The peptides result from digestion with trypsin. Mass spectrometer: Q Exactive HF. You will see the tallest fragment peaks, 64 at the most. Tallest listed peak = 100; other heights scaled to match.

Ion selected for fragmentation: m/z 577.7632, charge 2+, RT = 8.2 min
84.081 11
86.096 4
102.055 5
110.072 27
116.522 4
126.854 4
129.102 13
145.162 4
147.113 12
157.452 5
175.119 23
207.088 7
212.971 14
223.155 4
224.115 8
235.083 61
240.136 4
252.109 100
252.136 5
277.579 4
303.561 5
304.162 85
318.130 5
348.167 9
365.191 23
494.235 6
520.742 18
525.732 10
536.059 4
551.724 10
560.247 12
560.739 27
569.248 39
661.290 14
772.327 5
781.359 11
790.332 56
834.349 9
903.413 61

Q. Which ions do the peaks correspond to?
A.
y1: 175.119
y2: 304.162
y5: 661.290
y6: 790.332
y7: 903.413
y8++: 520.742
b2: 252.109
b3: 365.191
b4: 494.235
y6-H2O: 772.327
b2-NH3: 235.083
b3-NH3: 348.167
a2: 224.115
p-NH3++: 569.248
imm L/I: 86.096
imm E: 102.055
imm H: 110.072

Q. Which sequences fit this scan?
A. NHIENQDER
How sure: confident, 99%

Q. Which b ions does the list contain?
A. b2, b3 and b4.

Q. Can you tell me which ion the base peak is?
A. Ion: b2. m/z: 252.109. Corresponds to the first 2 residues (NH), charge 1+.